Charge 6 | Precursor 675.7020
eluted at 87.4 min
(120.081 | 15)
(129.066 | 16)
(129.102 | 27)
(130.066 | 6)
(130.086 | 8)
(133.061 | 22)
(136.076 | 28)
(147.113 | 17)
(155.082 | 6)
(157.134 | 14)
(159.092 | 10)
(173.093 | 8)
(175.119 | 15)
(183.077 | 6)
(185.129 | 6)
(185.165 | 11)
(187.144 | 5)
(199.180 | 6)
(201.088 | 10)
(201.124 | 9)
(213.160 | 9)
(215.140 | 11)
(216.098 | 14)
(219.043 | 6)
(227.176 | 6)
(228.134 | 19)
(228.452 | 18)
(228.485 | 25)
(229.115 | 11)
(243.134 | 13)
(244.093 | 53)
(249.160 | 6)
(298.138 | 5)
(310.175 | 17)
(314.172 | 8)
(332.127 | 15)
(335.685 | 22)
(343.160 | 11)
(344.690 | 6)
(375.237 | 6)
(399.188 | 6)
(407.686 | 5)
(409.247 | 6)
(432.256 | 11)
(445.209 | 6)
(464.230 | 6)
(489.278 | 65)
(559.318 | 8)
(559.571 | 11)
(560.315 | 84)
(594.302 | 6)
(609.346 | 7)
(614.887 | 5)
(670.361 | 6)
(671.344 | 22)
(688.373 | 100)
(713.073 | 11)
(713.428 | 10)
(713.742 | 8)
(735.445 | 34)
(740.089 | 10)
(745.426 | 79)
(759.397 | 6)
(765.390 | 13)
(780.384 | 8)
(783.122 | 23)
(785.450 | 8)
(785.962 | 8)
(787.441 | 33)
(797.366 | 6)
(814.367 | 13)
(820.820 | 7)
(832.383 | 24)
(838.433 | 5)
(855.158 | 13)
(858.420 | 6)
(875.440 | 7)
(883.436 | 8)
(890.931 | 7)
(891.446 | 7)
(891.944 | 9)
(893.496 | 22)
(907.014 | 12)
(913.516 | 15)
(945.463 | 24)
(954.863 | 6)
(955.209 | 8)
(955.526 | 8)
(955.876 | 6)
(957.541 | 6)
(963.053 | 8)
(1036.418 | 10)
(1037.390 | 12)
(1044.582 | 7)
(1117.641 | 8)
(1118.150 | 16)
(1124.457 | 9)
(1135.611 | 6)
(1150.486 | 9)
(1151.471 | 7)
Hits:
1. KDGNASGTTLLEALDCILPPTRPTDKPLRLPLQDVYK (very likely)
Formula: C179H298N48O56S; Calculated monoisotopic mass: 4048.1667 Da; Error: +0.4 ppm; Matched intensity: 32%; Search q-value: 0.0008; Residues whose order the peaks leave open: K1-T9, L11-E12, A13-L14, P20-D25, K26-D34
Fragment annotation: 147.11 [y1], 310.18 [y2], 409.25 [y3], 735.45 [y12++], 713.07 [y18+++], 1117.64 [y19++], 745.43 [y19+++], 783.12 [y20+++], 820.82 [y21+++], 855.16 [y22+++], 893.50 [y23+++], 954.86 [y25+++], 832.38 [b9], 945.46 [b10], 594.30 [b12++], 129.10 [y1-H2O], 130.09 [y1-NH3], 957.54 [y8-H2O], 814.37 [b9-H2O], 407.69 [b9-H2O++], 464.23 [b10-H2O++], 216.10 [int. ASG], 314.17 [int. LEA], 332.13 [int. LDC], 343.16 [int. QDV], 445.21 [int. LDCI], 136.08 [Y immonium], 1118.15 [y19++ iso1]

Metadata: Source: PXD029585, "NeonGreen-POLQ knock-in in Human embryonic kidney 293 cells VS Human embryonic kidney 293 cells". The sample under study is from Homo sapiens. Recorded for this sample: strain: HEK-293T; material: nuclear extract; extract: mNeonGreen-Trap immunoprecipitation. Enzymatic digestion was performed using trypsin. Acquisition: HCD on Orbitrap Exploris 480.